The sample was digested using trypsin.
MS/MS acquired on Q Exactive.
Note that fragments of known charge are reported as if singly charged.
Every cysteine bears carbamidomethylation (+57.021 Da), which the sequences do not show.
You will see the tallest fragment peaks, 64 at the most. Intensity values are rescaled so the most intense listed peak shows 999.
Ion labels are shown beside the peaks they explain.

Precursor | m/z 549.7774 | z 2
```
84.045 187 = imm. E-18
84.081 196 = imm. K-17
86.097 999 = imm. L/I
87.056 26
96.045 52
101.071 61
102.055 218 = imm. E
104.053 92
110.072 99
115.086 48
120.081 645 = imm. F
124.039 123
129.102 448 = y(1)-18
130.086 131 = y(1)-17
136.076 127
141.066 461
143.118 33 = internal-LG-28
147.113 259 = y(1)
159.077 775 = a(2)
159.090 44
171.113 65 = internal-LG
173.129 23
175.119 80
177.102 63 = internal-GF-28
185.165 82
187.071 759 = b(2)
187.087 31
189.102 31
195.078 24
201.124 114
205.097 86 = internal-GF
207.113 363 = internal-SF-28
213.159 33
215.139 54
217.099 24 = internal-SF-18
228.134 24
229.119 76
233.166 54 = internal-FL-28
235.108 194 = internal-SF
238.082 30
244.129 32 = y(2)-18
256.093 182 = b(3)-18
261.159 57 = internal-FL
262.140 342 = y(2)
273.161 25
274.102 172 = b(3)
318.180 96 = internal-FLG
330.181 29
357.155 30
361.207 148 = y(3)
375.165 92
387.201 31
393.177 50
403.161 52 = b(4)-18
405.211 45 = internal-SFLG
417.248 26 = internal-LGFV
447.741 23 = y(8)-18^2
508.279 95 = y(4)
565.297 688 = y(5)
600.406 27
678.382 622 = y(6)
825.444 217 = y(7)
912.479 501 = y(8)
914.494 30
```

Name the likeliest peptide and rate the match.
GESFLGFVDK - very high, 99%

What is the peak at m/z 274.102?
The peak at m/z 274.102 comes from b(3), that is, the first 3 residues (GES), charge 1+.

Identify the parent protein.
Proteasome subunit beta (NEMVEDRAFT_v1g167347, A7S7D6), residues 161 to 170.